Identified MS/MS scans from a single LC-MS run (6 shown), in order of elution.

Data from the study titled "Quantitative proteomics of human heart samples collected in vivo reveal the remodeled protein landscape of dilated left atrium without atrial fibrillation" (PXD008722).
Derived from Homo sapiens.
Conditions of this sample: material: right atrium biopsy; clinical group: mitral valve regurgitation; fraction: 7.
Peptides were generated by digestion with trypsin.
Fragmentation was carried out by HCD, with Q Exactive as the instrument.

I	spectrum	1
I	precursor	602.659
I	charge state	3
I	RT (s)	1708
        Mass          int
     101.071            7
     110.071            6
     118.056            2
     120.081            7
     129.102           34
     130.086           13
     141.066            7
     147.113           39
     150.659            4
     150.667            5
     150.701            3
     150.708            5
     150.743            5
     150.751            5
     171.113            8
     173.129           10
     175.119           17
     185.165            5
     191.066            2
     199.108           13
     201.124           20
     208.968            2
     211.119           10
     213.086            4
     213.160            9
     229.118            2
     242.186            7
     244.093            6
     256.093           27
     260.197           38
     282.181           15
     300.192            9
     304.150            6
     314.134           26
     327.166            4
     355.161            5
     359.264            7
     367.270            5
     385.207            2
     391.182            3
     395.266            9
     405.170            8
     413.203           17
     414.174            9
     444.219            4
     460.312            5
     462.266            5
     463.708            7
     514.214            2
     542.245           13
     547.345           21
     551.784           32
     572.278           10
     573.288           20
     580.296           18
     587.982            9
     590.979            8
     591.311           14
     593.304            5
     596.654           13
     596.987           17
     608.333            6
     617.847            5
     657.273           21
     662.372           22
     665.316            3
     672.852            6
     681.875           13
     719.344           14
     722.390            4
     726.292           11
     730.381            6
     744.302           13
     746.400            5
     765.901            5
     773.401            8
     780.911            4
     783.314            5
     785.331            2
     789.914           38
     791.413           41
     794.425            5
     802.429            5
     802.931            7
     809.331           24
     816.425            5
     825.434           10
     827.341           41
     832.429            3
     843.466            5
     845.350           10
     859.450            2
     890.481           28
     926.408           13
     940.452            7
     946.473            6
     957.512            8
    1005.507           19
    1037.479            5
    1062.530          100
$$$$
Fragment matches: {"101.07": "imm Q", "120.08": "imm F", "175.12": "y1", "211.12": "b2-NH3", "444.22": "b4", "462.27": "y4", "572.28": "b5", "591.31": "y5", "596.65": "prec-H2O^3", "596.99": "prec-NH3^3", "608.33": "b10^2", "617.85": "y10^2", "672.85": "b11^2", "681.88": "y11^2", "719.34": "b6", "722.39": "b12^2", "730.38": "y6-NH3", "746.40": "y12^2", "765.90": "b13^2", "780.91": "y13-H2O^2", "789.91": "y13^2", "816.43": "b14^2", "832.43": "b7", "843.47": "y7-NH3", "859.45": "y14-NH3^2", "946.47": "b8", "957.51": "y8-NH3"}
Putative peptide: ARSEQFINLREVSTR, probability 99%
PTMs: none; From protein: Calpain-1 catalytic subunit (CAPN1, P07384); Protein's organism: Homo sapiens

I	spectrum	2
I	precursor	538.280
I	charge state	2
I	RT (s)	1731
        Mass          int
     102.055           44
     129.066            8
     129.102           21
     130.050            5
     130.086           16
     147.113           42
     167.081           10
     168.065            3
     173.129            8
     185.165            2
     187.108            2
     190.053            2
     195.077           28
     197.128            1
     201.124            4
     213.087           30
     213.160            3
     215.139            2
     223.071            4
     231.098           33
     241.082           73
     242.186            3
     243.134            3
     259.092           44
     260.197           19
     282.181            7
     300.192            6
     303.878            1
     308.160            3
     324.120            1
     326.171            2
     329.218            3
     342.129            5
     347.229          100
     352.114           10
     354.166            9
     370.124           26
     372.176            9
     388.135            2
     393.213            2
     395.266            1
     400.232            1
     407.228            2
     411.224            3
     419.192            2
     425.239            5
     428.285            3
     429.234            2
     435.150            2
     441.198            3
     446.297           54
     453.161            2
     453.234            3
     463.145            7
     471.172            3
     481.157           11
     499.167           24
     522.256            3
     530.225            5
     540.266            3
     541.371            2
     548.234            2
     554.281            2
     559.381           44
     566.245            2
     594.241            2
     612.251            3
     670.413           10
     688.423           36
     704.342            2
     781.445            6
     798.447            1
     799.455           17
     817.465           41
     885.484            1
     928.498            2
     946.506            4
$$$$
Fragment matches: {"102.06": "a1", "129.10": "y1-H2O", "130.09": "y1-NH3", "147.11": "y1", "173.13": "internal SL-CO", "185.17": "internal LV-CO", "187.11": "internal VS", "201.12": "internal SL", "213.16": "internal LV", "215.14": "y4-NH3^2", "231.10": "a2", "241.08": "b2-H2O", "242.19": "y2-H2O", "243.13": "internal EL", "259.09": "b2", "260.20": "y2", "282.18": "internal LVS-H2O", "300.19": "internal LVS", "329.22": "y3-H2O", "347.23": "y3", "354.17": "internal EEL-H2O", "370.12": "b3-H2O", "372.18": "internal EEL", "388.14": "b3", "400.23": "y7-H2O^2", "428.29": "y4-H2O", "429.23": "internal ELVS", "446.30": "y4", "499.17": "b4-H2O", "541.37": "y5-H2O", "559.38": "y5", "612.25": "b5-H2O", "670.41": "y6-H2O", "688.42": "y6", "799.46": "y7-H2O", "817.47": "y7", "928.50": "y8-H2O", "946.51": "y8"}
Putative peptide: EEEELVSLK, probability 99%
PTMs: none; From protein: Troponin T, cardiac muscle (TNNT2, P45379); Protein's organism: Homo sapiens

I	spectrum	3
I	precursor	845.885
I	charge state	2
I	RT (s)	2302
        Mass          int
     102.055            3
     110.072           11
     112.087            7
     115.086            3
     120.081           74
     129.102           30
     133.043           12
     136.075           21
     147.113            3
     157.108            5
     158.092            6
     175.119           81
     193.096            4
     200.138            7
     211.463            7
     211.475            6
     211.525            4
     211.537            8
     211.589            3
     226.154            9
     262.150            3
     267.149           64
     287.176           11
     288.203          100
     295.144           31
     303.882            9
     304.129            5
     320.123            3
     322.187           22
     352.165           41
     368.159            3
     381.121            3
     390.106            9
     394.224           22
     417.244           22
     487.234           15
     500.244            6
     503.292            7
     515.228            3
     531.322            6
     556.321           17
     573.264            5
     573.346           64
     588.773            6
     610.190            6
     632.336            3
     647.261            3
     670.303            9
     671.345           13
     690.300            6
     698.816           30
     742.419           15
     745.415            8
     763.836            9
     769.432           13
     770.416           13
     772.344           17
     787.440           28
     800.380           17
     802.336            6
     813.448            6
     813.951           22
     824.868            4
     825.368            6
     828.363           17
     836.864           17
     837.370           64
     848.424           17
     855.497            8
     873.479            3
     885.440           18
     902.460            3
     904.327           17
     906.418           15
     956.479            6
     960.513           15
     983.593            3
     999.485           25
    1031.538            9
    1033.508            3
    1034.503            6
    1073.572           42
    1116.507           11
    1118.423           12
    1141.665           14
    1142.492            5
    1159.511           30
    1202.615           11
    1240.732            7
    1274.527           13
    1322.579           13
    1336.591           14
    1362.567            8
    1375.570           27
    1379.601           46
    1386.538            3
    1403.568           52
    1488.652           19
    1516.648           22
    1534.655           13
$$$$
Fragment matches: {"102.06": "imm E", "112.09": "imm R-NH3", "120.08": "imm F", "133.04": "imm C(cam)", "136.08": "imm Y", "157.11": "y1-H2O", "158.09": "y1-NH3", "175.12": "y1", "267.15": "a2", "288.20": "y2", "295.14": "b2", "352.17": "b3", "368.16": "internal FGY", "381.12": "internal GYC(cam)", "390.11": "internal C(cam)ND", "394.22": "y6^2", "417.24": "y3", "487.23": "a4", "500.24": "y8-NH3^2", "515.23": "b4", "556.32": "y4-NH3", "573.35": "y4", "588.77": "y9^2", "670.30": "y10^2", "671.35": "y5-NH3", "690.30": "y11-NH3^2", "698.82": "y11^2", "763.84": "y12-NH3^2", "769.43": "y6-H2O", "770.42": "y6-NH3", "772.34": "y12^2", "787.44": "y6", "837.37": "prec-NH3^2", "885.44": "y7-NH3", "902.46": "y7", "904.33": "b7", "999.49": "y8-NH3", "1118.42": "b9", "1159.51": "y9-NH3", "1274.53": "b10", "1322.58": "y10-NH3", "1375.57": "a11", "1379.60": "y11-NH3", "1386.54": "b11-NH3", "1403.57": "b11", "1488.65": "a12", "1516.65": "b12"}
Putative peptide: FFGYC(cam)NDVDRELR, probability 99%
PTMs: carbamidomethylation on C5; From protein: COX assembly mitochondrial protein 2 homolog (CMC2, Q9NRP2); Protein's organism: Homo sapiens

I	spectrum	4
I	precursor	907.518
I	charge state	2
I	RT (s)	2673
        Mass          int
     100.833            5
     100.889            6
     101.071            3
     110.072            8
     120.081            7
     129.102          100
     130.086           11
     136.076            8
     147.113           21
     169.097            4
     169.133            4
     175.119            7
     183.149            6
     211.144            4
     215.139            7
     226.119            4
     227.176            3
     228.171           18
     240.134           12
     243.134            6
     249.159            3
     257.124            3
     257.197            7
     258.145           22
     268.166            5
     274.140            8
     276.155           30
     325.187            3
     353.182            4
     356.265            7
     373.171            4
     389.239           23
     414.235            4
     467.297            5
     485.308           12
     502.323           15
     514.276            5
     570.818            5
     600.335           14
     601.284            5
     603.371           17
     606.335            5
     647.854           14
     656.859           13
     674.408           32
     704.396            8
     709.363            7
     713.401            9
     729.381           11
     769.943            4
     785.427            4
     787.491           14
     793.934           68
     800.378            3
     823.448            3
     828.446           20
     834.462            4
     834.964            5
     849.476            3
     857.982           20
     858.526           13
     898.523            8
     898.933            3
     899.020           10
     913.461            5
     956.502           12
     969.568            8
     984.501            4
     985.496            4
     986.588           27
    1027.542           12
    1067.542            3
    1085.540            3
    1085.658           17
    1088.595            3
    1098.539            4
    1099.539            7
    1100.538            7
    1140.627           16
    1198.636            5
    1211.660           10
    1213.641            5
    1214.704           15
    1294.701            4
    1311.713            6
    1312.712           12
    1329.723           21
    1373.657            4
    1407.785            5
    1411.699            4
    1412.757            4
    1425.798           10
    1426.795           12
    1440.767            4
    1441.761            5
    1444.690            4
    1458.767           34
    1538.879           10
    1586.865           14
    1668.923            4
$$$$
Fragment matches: {"101.07": "imm Q", "129.10": "y1-H2O", "130.09": "y1-NH3", "147.11": "y1", "211.14": "b2-NH3", "215.14": "internal TL", "227.18": "internal LI", "228.17": "b2", "243.13": "internal IE", "257.20": "internal KK", "258.15": "y2-H2O", "276.16": "y2", "356.27": "b3", "373.17": "internal KED", "389.24": "y3", "467.30": "b4-H2O", "485.31": "b4", "502.32": "y4", "514.28": "b9^2", "570.82": "b10^2", "600.34": "b5", "603.37": "y5", "606.34": "b11^2", "647.85": "b12-H2O^2", "656.86": "b12^2", "674.41": "y6", "704.40": "b13-H2O^2", "713.40": "b13^2", "729.38": "b6", "769.94": "b14^2", "785.43": "y14-NH3^2", "787.49": "y7", "793.93": "y14^2", "828.45": "b7", "834.46": "b15^2", "834.96": "b15^2 iso1", "849.48": "y15-NH3^2", "857.98": "y15^2", "858.53": "y8", "956.50": "b8", "969.57": "y9-NH3", "986.59": "y9", "1027.54": "b9", "1085.66": "y10", "1140.63": "b10", "1211.66": "b11", "1214.70": "y11", "1294.70": "b12-H2O", "1311.71": "y12-H2O", "1312.71": "b12", "1329.72": "y12", "1407.79": "b13-H2O", "1425.80": "b13", "1426.80": "b13 iso1", "1440.77": "y13-H2O", "1441.76": "y13-H2O iso1", "1458.77": "y13", "1538.88": "b14", "1586.87": "y14"}
Putative peptide: VKKEDEVQAIATLIEK, probability 99%
PTMs: none; From protein: Coiled-coil domain-containing protein 43 (CCDC43, Q96MW1); Protein's organism: Homo sapiens

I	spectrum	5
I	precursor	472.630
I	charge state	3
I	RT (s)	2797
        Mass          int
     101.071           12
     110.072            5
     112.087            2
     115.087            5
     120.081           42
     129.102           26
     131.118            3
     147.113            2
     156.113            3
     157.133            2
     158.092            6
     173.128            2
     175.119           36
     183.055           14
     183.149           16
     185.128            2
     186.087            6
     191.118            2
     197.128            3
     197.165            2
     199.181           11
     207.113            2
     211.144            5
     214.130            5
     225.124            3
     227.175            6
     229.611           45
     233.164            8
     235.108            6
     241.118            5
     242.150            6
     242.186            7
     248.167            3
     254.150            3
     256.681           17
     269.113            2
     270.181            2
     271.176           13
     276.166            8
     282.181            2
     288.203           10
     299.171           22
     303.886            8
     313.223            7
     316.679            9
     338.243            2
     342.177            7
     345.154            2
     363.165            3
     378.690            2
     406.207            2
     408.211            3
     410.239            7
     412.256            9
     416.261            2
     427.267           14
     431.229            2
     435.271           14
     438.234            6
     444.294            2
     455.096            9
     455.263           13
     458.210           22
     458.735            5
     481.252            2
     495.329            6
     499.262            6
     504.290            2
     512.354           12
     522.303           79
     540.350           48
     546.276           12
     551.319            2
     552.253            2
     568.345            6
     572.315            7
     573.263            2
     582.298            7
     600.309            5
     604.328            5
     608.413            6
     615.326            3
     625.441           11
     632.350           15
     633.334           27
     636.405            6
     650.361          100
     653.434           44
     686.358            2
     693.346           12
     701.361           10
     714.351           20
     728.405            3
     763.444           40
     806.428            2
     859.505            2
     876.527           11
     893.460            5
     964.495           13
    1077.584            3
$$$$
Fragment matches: {"101.07": "imm Q", "112.09": "imm R-NH3", "120.08": "imm F", "157.13": "internal AI-CO", "158.09": "y1-NH3", "175.12": "y1", "185.13": "internal AI", "186.09": "internal NA", "199.18": "internal II-CO", "207.11": "internal SF-CO", "227.18": "internal II", "235.11": "internal SF", "242.15": "internal IQ", "242.19": "b2", "271.18": "y2-NH3", "288.20": "y2", "299.17": "internal NAI", "316.68": "y5-H2O^2", "345.15": "internal QSF-H2O", "363.17": "internal QSF", "410.24": "b4-NH3", "412.26": "internal NAII", "427.27": "b4", "435.27": "y3", "504.29": "y4-H2O", "512.35": "a5", "522.30": "y4", "540.35": "b5", "625.44": "a6", "632.35": "y5-H2O", "633.33": "y5-NH3", "636.41": "b6-NH3", "650.36": "y5", "653.43": "b6", "763.44": "y6", "859.51": "y7-NH3", "876.53": "y7"}
Putative peptide: LKNAIIIQSFIR, probability 98%
PTMs: none; From protein: Ubiquitin-protein ligase E3C (UBE3C, Q15386); Protein's organism: Homo sapiens

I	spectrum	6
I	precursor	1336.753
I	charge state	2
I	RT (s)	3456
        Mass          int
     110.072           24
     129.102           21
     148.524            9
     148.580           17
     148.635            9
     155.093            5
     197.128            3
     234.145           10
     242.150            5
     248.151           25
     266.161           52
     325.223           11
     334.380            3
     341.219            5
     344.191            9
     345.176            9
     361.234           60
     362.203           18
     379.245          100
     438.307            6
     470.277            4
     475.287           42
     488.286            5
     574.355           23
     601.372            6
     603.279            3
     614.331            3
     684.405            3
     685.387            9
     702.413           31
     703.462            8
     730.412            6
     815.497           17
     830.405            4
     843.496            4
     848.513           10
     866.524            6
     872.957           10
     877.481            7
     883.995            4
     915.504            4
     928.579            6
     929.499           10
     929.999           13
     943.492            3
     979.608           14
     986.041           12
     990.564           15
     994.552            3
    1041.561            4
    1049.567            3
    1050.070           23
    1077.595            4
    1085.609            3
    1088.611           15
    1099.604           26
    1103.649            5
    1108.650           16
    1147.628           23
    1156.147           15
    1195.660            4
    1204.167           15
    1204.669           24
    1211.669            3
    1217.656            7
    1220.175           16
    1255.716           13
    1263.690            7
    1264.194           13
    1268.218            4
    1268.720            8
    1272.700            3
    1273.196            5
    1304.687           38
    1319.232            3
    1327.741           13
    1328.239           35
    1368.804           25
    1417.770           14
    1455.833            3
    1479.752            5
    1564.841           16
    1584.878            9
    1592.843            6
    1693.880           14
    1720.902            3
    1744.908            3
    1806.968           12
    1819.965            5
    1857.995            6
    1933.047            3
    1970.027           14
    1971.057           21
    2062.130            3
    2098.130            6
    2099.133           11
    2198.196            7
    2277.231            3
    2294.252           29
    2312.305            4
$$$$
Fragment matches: {"110.07": "imm H", "129.10": "y1-H2O", "197.13": "internal PV", "234.15": "y2", "242.15": "internal IQ", "248.15": "b2-H2O", "266.16": "b2", "325.22": "internal PVK", "341.22": "internal IQV", "344.19": "y3-H2O", "345.18": "y3-NH3", "361.23": "b3-H2O", "362.20": "y3", "379.25": "b3", "438.31": "internal KIPV", "475.29": "y4", "488.29": "internal PVKY", "574.36": "y5", "601.37": "internal PVKYL", "684.41": "y6-H2O", "685.39": "y6-NH3", "702.41": "y6", "703.46": "b6", "730.41": "internal PVKYLE", "815.50": "y7", "848.51": "b7-H2O", "866.52": "b7", "872.96": "b14^2", "928.58": "y8", "929.50": "b15^2", "930.00": "b15^2 iso1", "979.61": "b8", "986.04": "b16^2", "1041.56": "b17-NH3^2", "1049.57": "y17^2", "1050.07": "b17^2", "1088.61": "y9", "1099.60": "b18^2", "1108.65": "b9", "1147.63": "y19^2", "1156.15": "b19^2", "1195.66": "y20-NH3^2", "1204.17": "y20^2", "1204.67": "y20^2 iso1", "1211.67": "b20-NH3^2", "1217.66": "y10", "1220.18": "b20^2", "1255.72": "b10", "1263.69": "b21^2", "1264.19": "b21^2 iso1", "1268.22": "y21^2", "1268.72": "y21^2 iso1", "1304.69": "y11", "1327.74": "prec-H2O^2", "1328.24": "prec-NH3^2", "1368.80": "b11", "1417.77": "y12", "1455.83": "b12", "1564.84": "y13", "1584.88": "b13", "1693.88": "y14", "1744.91": "b14", "1806.97": "y15", "1858.00": "b15", "1970.03": "y16", "2098.13": "y17", "2099.13": "b17", "2198.20": "b18", "2277.23": "y19-NH3", "2294.25": "y19"}
Putative peptide: HKIPVKYLEFISEC(cam)IIQVLQSK, probability 99%
PTMs: carbamidomethylation on C14; From protein: Myoglobin (MB, P02144); Protein's organism: Homo sapiens